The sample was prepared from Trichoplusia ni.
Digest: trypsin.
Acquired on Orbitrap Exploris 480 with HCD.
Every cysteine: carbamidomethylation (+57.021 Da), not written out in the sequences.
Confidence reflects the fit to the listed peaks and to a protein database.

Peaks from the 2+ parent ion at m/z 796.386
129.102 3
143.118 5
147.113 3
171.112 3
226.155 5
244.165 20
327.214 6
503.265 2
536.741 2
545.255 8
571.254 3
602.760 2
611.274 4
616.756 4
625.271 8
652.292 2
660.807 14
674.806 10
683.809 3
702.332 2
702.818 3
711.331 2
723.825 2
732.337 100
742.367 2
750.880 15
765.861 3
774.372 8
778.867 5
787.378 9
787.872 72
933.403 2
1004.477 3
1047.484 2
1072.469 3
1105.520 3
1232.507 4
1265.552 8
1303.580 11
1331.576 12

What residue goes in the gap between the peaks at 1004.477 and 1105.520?
They sit 101.043 apart, and that matches threonine (T) (residue mass 101.048).

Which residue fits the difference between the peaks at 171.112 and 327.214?
Gap: 156.102 | Match: arginine (R) | Residue mass: 156.101

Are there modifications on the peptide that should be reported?
Modifications to report: none.

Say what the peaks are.
m/z 129.102: y1-H2O
m/z 143.118: a2
m/z 147.113: y1
m/z 171.112: b2
m/z 226.155: y2-H2O
m/z 244.165: y2
m/z 327.214: b3
m/z 503.265: y4
m/z 536.741: b9-NH3^2
m/z 545.255: b9^2
m/z 616.756: b10-NH3^2
m/z 625.271: b10^2
m/z 674.806: b11^2
m/z 702.332: b6
m/z 702.818: y11-NH3^2
m/z 711.331: y11^2
m/z 787.378: p-H2O^2
m/z 787.872: p-NH3^2
m/z 933.403: b8
m/z 1004.477: y8
m/z 1072.469: b9-NH3
m/z 1105.520: y9
m/z 1232.507: b10-NH3
m/z 1265.552: y10
m/z 1331.576: b11-NH3

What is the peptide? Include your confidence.
AVRCTNCARCVPK
Estimated probability: 99%
Competing matches: n/a

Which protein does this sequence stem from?
40S ribosomal protein S26 (LOC113503792, A0A7E5WLS0), residues 55 to 67.

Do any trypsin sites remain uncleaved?
The number of missed sites is 2: after R3 and R9.

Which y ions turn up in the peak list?
y1, y2, y4, y8, y9, y10 and y11.